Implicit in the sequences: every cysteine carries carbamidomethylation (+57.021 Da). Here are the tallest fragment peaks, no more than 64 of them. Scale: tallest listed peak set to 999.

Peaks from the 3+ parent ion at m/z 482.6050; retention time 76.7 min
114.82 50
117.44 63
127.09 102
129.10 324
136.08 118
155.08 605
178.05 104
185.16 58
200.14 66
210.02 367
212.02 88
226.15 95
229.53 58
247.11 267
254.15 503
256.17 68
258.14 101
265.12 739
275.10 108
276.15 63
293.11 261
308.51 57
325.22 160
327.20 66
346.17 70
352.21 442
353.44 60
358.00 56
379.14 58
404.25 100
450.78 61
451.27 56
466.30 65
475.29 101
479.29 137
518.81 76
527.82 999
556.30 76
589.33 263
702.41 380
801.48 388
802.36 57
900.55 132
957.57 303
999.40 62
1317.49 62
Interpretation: EYVPGVVLNAKEK
Certainty: very high, 99%
Other candidates: -
Modifications: none
Theoretical neutral mass: 1444.7926 Da
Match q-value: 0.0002
Neutral mass: 1444.793 Da
Residues the ladder does not order: E1-Y2, E12-K13
Ions assigned:
| m/z | ion |
|---|---|
| 127.09 | int(PG-CO) |
| 129.10 | y1-H2O |
| 136.08 | immonium Y |
| 155.08 | int(PG) |
| 200.14 | int(AK) |
| 254.15 | int(VPG) |
| 256.17 | int(GVV) |
| 258.14 | y2-H2O |
| 265.12 | a2 |
| 275.10 | b2-H2O |
| 276.15 | y2 |
| 293.11 | b2 |
| 327.20 | int(VLN) |
| 352.21 | y10^3 |
| 404.25 | y3 |
| 450.78 | y8^2 |
| 466.30 | int(PGVVL) |
| 475.29 | y4 |
| 479.29 | y9^2 |
| 518.81 | y10-H2O^2 |
| 527.82 | y10^2 |
| 589.33 | y5 |
| 702.41 | y6 |
| 801.48 | y7 |
| 900.55 | y8 |
| 957.57 | y9 |

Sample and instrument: The study covers Leishmania tarentolae and Trypanosoma cruzi cruzi. Digestion: trypsin. Spectra were acquired on Q Exactive.